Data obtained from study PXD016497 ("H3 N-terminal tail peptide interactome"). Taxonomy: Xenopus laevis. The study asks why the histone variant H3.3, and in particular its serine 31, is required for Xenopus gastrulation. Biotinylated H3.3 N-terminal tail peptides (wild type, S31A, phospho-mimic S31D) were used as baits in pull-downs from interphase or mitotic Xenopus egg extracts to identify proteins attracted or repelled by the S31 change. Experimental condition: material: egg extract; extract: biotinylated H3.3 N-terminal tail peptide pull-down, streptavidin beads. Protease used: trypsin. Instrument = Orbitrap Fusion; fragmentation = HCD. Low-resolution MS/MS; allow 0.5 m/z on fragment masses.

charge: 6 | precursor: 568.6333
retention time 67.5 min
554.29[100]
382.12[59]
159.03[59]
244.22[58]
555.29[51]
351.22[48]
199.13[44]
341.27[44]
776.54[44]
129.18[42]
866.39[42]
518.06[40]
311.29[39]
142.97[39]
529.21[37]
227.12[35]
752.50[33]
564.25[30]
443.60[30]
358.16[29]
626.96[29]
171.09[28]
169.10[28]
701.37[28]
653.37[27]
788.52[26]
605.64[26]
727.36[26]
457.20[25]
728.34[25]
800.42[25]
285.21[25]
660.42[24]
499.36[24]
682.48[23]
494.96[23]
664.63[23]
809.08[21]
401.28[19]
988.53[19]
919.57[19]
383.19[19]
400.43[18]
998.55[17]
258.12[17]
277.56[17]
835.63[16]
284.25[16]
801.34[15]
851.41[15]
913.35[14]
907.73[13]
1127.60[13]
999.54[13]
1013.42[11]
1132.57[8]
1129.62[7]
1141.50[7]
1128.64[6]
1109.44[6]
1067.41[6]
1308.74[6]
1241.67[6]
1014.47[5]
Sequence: IMHFPTWVDLKGEDSVPETVHHVVVPVNPK
Estimated probability: 0.99
Chemical formula: C157H240N40O43S
Precursor error: +0.5 ppm
Cleavages seen: 15 of 29
Protein's organism: Xenopus laevis
Precursor neutral mass: 3405.756 Da
Assignments: [(159.03, "W immonium"), (227.12, "b2-H2O or y2-NH3"), (244.22, "y2"), (277.56, "y5^2"), (358.16, "y3"), (382.12, "b3"), (383.19, "b3 13C"), (457.20, "y4 or b7^2"), (494.96, "y9^2"), (529.21, "b4"), (554.29, "y5"), (564.25, "b9^2"), (653.37, "y6"), (727.36, "b6"), (752.50, "y7"), (776.54, "y14^2"), (835.63, "b14^2"), (851.41, "y8"), (913.35, "b7"), (919.57, "b16-H2O^2"), (988.53, "y9"), (1109.44, "b9-H2O"), (1127.60, "b9"), (1128.64, "b9 13C"), (1132.57, "b20-H2O^2"), (1141.50, "b20^2"), (1308.74, "y12-NH3")]